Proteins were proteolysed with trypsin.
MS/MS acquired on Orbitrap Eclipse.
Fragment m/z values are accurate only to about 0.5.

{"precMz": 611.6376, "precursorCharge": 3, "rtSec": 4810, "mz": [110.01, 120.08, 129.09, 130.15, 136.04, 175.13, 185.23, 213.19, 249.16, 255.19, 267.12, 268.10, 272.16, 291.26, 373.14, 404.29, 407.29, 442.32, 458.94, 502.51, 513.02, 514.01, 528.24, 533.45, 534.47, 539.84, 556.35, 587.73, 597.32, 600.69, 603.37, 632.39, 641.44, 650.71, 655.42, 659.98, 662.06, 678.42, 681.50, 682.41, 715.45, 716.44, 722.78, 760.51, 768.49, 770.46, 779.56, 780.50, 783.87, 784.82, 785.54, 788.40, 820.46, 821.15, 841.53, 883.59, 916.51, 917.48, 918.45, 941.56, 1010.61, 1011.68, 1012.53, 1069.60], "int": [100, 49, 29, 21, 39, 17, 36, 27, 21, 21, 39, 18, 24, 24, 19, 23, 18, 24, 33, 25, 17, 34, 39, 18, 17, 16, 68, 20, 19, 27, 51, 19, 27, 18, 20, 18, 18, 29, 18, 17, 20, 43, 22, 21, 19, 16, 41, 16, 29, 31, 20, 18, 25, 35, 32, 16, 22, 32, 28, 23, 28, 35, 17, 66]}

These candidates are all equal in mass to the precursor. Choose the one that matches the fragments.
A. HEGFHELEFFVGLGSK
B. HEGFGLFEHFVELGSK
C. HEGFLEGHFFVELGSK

HEGFGLFEHFVELGSK, candidate B.

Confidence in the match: 0.99
Annotated peaks:
110.01: imm(H)
120.08: imm(F)
779.56: y7
267.12: b2
528.24: b5
458.94: y8²⁺
917.48: b8
783.87: y14²⁺
641.44: b6
291.26: y3
404.29: y4
916.51: y8
249.16: b2-H2O
715.45: b12²⁺
632.39: y6
533.45: y5
788.40: b7
770.46: b7-H2O
780.50: y7 13C